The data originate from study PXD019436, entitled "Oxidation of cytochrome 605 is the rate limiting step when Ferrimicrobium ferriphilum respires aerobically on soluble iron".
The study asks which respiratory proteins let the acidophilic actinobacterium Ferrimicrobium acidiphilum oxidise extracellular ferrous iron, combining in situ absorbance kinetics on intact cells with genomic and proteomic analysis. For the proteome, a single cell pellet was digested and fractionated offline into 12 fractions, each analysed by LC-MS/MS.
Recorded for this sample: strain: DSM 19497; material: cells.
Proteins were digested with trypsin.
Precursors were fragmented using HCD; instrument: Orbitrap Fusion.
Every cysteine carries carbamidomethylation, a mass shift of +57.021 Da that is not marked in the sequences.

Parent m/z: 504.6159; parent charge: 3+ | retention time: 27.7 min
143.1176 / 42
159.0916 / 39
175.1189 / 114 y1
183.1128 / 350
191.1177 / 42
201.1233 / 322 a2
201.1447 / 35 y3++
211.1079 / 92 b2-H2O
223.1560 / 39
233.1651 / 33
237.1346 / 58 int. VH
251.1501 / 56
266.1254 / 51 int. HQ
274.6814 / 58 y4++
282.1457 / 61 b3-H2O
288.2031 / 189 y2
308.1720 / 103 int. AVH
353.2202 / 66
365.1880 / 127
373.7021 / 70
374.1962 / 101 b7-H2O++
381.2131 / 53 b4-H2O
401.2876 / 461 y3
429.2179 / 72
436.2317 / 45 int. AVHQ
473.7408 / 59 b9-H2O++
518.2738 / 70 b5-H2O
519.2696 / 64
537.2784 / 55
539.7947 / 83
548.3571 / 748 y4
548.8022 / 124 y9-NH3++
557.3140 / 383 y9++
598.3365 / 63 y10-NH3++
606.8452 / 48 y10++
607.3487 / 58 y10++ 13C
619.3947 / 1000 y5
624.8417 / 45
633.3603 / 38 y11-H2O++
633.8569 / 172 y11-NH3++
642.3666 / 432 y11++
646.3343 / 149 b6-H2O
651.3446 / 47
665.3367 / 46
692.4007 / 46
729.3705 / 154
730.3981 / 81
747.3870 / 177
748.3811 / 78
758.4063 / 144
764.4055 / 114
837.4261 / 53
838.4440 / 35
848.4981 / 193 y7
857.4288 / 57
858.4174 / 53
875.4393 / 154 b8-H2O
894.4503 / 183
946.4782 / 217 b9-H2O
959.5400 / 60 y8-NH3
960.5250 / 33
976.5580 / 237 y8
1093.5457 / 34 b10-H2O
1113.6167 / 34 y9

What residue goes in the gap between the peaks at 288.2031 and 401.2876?
Spacing 113.0845 -> leucine or isoleucine (L/I), residue mass 113.0841.

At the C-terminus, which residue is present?
It is arginine (R).

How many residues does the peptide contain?
13 residues long.

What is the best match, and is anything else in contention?
* EVAVHQTQAFLLR (secure, 99%)